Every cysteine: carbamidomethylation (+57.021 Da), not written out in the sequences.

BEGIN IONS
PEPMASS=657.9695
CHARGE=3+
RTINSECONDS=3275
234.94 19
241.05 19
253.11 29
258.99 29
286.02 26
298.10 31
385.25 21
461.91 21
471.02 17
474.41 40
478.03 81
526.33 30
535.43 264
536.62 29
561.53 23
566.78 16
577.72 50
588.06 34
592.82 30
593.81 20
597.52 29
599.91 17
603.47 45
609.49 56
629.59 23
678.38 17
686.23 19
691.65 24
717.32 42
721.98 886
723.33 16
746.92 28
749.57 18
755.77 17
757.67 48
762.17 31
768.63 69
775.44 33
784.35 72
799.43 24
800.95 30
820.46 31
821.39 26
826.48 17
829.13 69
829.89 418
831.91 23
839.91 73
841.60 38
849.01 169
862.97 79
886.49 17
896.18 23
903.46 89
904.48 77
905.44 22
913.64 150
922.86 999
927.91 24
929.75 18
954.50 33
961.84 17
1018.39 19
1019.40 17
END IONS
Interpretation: KWGSLSEDDRKTYEEE
How sure: 99%
Chemical formula: C84H126N22O33
Calculated monoisotopic mass: 1970.8858 Da
Precursor error: +0.5 ppm
Intensity explained: 32%
Cleavages seen: 5 of 15
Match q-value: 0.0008
Protein: HMG box-containing protein C28F2.11 (SPBC28F2.11, Q9USU7)
Location: 156-171
Precursor neutral mass: 1970.887 Da
Fragment ions: 478.03 is y7^2+, 535.43 is y8^2+, 592.82 is y9^2+, 800.95 is y13^2+, 903.46 is b8, 922.86 is y15^2+, 954.50 is y7

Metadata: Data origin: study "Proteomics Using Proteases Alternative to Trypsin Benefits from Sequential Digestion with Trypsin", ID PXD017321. The analysed material came from Schizosaccharomyces pombe OY26. Sample conditions: strain: oy26; material: whole cell lysate; extract: in-gel digest with GluC. For digestion, Glu-C was used. Acquisition: CID on LTQ Orbitrap Elite. Fragment masses are of low resolution, good to about 0.5 m/z.